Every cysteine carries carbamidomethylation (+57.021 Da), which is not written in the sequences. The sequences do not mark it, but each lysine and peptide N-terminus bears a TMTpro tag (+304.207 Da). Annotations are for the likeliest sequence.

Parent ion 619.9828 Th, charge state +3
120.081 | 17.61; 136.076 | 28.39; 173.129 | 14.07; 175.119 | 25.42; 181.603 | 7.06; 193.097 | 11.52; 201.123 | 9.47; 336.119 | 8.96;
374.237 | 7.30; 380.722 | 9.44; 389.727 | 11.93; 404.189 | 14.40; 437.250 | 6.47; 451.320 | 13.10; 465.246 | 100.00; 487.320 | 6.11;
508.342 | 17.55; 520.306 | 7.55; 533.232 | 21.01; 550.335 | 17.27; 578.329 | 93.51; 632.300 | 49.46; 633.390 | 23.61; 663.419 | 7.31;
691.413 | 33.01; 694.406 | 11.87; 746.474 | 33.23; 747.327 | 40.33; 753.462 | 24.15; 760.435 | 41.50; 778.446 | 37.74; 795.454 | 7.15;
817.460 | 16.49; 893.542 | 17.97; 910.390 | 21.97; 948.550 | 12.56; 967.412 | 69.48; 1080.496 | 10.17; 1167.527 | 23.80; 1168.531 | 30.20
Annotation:
- 136.076: imm(Y)
- 173.129: internal IS-CO
- 175.119: y1
- 201.123: internal IS
- 336.119: internal GYD
- 404.189: y3
- 437.250: a1
- 465.246: b1
- 533.232: y4
- 550.335: a2
- 578.329: b2
- 632.300: y5
- 663.419: a3
- 691.413: b3
- 747.327: y6
- 760.435: b4-H2O
- 778.446: b4
- 910.390: y7
- 948.550: b6
- 967.412: y8
- 1080.496: y9
- 1167.527: y10
- 1168.531: y10 isotope
Assignment: CLISLGYDVENDR, probability 99%
Modifications: only the fixed ones; Molecular formula: C73[13C]7H129N19[15N]2O27S; Theoretical neutral mass: 1856.9263 Da; Precursor error: +0.1 ppm; Share of listed intensity explained: 75%; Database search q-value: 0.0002; Observed mass: 1856.927 Da; Specificity: one end was not made by the enzyme; Stretches of unproven order: N11-D12

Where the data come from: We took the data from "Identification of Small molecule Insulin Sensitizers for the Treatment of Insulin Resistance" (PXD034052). Source organism: Mus musculus. Conditions of this sample: multiplex: pooled TMTpro-16plex channels of mixed experimental conditions. The proteins underwent trypsin digestion. Recorded with HCD fragmentation (instrument: Orbitrap Eclipse).